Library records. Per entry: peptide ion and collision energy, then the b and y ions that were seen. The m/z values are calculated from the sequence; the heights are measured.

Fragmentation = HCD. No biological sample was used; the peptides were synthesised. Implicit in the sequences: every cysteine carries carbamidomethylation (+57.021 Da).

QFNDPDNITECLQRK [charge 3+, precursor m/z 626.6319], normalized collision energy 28
147.113=1.5 y1
272.682=0.4 y4²⁺
276.134=3.6 b2
303.214=1.9 y2
352.697=2.6 y5²⁺
390.177=0.8 b3
417.219=1.6 y6²⁺
431.272=2.6 y3
467.742=7.3 y7²⁺
524.284=2.5 y8²⁺
544.357=2.3 y4
581.306=11.2 y9²⁺
638.819=7.6 y10²⁺
687.346=100.0 y11²⁺
704.387=7.5 y5
717.284=0.5 b6
744.859=15.0 y12²⁺
801.881=20.4 y13²⁺
831.327=1.2 b7
833.430=6.7 y6
866.391=0.6 b14²⁺
875.415=4.7 y14²⁺
934.477=14.7 y7
1047.562=1.3 y8
1161.604=0.8 y9
1276.631=0.4 y10
1373.684=0.6 y11

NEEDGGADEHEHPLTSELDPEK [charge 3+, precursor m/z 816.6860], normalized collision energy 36
147.113=24.8 y1
244.093=28.9 b2
276.155=13.5 y2
373.135=7.1 b3
373.208=100.0 y3
488.235=9.2 y4
601.319=6.8 y5
766.373=6.1 y13²⁺
817.394=15.2 y7
830.894=3.3 y14²⁺
918.441=10.2 y8
980.948=6.6 y18²⁺
1031.526=2.5 y9
1038.461=6.4 y19²⁺
1128.578=29.2 y10
1265.637=7.8 y11
1394.680=2.6 y12

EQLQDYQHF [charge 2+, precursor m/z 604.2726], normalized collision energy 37
166.086=3.2 y1
258.108=29.8 b2
303.145=100.0 y2
371.193=1.8 b3
431.204=8.0 y3
594.267=13.6 y4
709.294=24.6 y5
837.353=7.9 y6
950.437=13.9 y7

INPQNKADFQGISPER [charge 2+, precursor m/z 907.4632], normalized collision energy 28
175.119=2.8 y1
228.134=6.1 b2
304.162=0.2 y2
325.187=0.5 b3
401.214=5.6 y3
453.246=1.1 b4
488.246=10.6 y4
567.289=1.2 b5
601.330=0.8 y5
624.323=0.5 y11²⁺
658.352=5.0 y6
681.344=3.0 y12²⁺
695.383=0.5 b6
745.373=1.6 y13²⁺
766.421=1.7 b7
786.410=3.3 y7
793.900=100.0 y14²⁺
820.407=0.2 b15²⁺
850.921=10.7 y15²⁺
881.448=2.2 b8
933.479=7.0 y8
1028.516=0.4 b9
1048.506=5.8 y9
1119.543=10.5 y10
1156.575=0.4 b10
1213.596=0.2 b11
1247.638=3.9 y11
1326.680=0.8 b12
1361.681=4.9 y12
1413.712=0.6 b13
1489.739=0.8 y13
1586.792=2.9 y14
1639.807=0.2 b15

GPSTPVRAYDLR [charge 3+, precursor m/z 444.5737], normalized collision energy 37
155.081=12.2 b2
175.119=15.8 y1
242.114=1.9 b3
288.203=100.0 y2
397.219=0.6 y6²⁺
403.230=1.2 y3
446.754=1.7 y7²⁺
495.280=8.7 y8²⁺
545.804=2.8 y9²⁺
566.293=1.3 y4
589.320=13.9 y10²⁺
637.330=3.7 y5
793.432=0.5 y6
929.484=1.0 b9
989.553=0.3 y8

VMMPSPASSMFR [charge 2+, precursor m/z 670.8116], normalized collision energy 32
175.119=6.3 y1
231.116=60.1 b2
322.187=2.9 y2
362.157=2.9 b3
398.195=33.6 y7²⁺
441.711=6.8 y8²⁺
453.228=1.4 y3
490.237=18.3 y9²⁺
540.260=3.2 y4
546.241=0.4 b5
555.757=10.3 y10²⁺
621.277=0.4 y11²⁺
627.292=10.0 y5
643.294=0.4 b6
698.329=7.0 y6
795.382=42.9 y7
882.414=17.8 y8
979.467=100.0 y9
1110.507=17.5 y10
1241.548=1.8 y11